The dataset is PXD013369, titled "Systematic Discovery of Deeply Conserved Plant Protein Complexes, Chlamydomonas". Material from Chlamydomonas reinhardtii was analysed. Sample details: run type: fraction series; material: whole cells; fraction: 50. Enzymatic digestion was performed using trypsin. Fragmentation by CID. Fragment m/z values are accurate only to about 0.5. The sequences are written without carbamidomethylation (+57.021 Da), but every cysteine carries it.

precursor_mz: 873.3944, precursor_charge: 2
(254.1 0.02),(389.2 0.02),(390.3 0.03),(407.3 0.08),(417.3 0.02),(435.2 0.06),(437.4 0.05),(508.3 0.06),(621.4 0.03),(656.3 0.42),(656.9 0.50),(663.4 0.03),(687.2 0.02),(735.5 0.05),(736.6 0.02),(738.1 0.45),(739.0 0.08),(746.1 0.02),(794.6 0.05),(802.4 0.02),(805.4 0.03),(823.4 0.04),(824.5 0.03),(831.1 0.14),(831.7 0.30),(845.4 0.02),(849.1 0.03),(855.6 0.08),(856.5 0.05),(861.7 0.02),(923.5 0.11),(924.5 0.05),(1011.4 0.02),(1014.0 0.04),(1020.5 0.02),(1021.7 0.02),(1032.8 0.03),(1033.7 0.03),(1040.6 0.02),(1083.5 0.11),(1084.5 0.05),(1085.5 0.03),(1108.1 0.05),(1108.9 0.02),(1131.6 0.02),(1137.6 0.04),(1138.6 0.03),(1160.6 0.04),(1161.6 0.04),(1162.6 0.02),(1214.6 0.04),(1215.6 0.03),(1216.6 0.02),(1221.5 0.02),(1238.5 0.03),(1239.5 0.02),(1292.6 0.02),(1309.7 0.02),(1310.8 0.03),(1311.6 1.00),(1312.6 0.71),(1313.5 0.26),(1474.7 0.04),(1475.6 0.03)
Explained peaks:
437.4,y3 +FDR
508.3,y4 +A
621.4,y5 +L
735.5,y6 +N
923.5,y8 +GM
1083.5,y9 +C
1214.6,y10 +M
1311.6,y11 +P
656.3,y11^2
1474.7,y12 +Y
738.1,y12^2
794.6,y13^2 +L
435.2,b4
663.4,b6 +PM
823.4,b7 +C
1011.4,b9 +GM
1238.5,b11 +NL
1309.7,b12 +A
254.1,b3-H2O
417.3,b4-H2O
805.4,b7-H2O
1221.5,b11-NH3
1292.6,b12-NH3
407.3,a4
736.6,y6 13C
924.5,y8 13C
1084.5,y9 13C
1215.6,y10 13C
1239.5,b11 13C
1312.6,y11 13C
1475.6,y12 13C
Suggested sequence: GTLYPMCGMNLAFDR (99%)
Modified residues: only the fixed ones | Chemical formula: C75H116N20O22S3 | Theoretical neutral mass: 1744.7735 Da | Error: +0.4 ppm | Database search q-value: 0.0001 | Protein: UDP-arabinopyranose mutase (EZY11, A2PZC2) | Position in protein: 196-210 | Taxon: Chlamydomonas reinhardtii